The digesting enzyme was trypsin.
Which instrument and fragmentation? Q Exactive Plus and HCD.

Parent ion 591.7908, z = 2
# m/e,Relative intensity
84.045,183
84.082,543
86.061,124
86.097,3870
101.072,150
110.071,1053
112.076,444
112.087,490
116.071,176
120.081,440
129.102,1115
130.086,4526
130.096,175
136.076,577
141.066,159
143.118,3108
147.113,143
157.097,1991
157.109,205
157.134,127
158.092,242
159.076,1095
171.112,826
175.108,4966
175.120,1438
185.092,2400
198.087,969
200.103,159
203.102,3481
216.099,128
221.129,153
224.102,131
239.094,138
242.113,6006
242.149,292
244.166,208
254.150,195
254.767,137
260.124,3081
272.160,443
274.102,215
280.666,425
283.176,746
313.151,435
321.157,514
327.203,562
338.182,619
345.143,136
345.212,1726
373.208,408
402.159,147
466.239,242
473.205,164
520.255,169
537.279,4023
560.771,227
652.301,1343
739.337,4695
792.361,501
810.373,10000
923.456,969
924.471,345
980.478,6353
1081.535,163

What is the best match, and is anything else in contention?
TTGIASDAQYR
Conf.: 99%
Lower-ranked matches: nothing close

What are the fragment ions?
175.120 (y1 +R), 338.182 (y2 +Y), 466.239 (y3 +Q), 537.279 (y4 +A), 652.301 (y5 +D), 739.337 (y6 +S), 810.373 (y7 +A), 923.456 (y8 +I), 980.478 (y9 +G), 1081.535 (y10 +T), 203.102 (b2 +TT), 260.124 (b3 +G), 373.208 (b4 +I), 157.109 (y1-H2O), 158.092 (y1-NH3), 321.157 (y2-NH3), 520.255 (y4-NH3), 792.361 (y7-H2O), 185.092 (b2-H2O), 242.113 (b3-H2O), 175.108 (a2), 345.212 (a4), 141.066 (internal TG-H2O), 143.118 (internal GI-CO), 159.076 (internal TG), 171.112 (internal GI), 200.103 (internal AQ), 242.149 (internal GIA), 254.150 (internal TGI-H2O), 272.160 (internal TGI), 274.102 (internal ASD), 345.143 (internal ASDA), 402.159 (internal SDAQ), 84.045 (Imm-Q-NH3), 86.097 (Imm-L/I), 101.072 (Imm-Q), 112.087 (Imm-R-NH3), 136.076 (Imm-Y)

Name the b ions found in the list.
b2, b3 and b4.